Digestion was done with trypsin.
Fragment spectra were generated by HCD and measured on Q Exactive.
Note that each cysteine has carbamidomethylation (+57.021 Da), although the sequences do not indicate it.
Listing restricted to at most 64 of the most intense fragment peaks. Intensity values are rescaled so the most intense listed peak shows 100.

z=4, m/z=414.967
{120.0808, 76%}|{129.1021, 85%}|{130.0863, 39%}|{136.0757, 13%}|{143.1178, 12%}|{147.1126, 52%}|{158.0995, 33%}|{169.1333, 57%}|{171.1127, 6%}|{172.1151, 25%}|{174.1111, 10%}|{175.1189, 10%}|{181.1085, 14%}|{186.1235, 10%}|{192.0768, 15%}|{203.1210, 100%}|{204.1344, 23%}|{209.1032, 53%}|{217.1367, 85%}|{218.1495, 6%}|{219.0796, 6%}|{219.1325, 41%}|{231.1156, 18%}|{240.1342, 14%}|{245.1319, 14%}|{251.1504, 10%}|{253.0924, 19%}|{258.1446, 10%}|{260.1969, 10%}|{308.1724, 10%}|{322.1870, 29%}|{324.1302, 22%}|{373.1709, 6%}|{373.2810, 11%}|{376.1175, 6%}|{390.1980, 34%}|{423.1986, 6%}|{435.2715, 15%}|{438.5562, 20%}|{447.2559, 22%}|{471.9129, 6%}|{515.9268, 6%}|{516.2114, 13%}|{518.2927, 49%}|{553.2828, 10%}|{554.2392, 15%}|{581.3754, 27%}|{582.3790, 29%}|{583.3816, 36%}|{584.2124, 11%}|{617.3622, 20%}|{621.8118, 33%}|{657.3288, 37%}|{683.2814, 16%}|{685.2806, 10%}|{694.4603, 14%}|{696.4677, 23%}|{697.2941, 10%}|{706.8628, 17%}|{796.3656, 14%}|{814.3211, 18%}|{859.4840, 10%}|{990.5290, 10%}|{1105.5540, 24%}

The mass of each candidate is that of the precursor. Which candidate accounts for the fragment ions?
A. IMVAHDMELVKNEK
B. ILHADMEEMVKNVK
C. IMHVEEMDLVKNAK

A, that is, IMVAHDMELVKNEK.

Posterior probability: 99%
Peaks accounted for:
129.1021,y1-18
130.0863,y1-17
147.1126,y1
217.1367,a2
245.1319,b2
258.1446,y2-18
308.1724,int. VAH
324.1302,int. AHD
373.1709,y3-17
376.1175,int. DME
390.1980,y3
423.1986,int. VAHD
438.5562,y11^3+
518.2927,y4
553.2828,y9^2+
617.3622,y5
621.8118,y10^2+
657.3288,y11^2+
706.8628,y12^2+
859.4840,y7
990.5290,y8
1105.5540,y9